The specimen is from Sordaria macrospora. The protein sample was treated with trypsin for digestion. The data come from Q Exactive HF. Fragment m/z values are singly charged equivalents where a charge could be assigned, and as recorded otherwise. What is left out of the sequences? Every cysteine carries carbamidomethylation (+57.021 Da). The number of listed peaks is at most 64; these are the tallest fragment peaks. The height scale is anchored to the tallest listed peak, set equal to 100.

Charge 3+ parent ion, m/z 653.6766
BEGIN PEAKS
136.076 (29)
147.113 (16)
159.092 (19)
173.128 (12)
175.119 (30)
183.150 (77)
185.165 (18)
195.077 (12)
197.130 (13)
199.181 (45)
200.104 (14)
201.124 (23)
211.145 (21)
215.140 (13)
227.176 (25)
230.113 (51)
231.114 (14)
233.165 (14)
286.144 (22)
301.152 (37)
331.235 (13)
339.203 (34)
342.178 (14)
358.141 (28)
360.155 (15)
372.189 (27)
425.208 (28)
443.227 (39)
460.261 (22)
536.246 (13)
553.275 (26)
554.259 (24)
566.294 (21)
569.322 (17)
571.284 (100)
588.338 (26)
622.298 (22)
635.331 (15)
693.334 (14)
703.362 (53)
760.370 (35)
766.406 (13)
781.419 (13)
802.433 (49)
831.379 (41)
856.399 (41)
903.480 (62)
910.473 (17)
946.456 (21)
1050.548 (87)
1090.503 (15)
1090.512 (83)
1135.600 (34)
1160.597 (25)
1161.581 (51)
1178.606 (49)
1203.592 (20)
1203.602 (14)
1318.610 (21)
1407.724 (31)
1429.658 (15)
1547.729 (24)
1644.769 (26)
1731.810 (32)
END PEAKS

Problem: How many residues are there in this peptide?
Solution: 18 residues long.

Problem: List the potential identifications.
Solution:
1. TQAAAQPIQFTVDQEALK 99%

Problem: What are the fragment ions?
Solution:
y1 147.113
int TV-CO 173.128
int PI-CO 183.150
int QA 200.104
int TV 201.124
int PI 211.145
b2 230.113
b3 301.152
y3 331.235
int QPI 339.203
int QAAA 342.178
b4 372.189
b5 443.227
b6-H2O 553.275
b6-NH3 554.259
b6 571.284
y5 588.338
y6 703.362
b8 781.419
y7 802.433
y8 903.480
y9 1050.548
y10-H2O 1160.597
y10-NH3 1161.581
y10 1178.606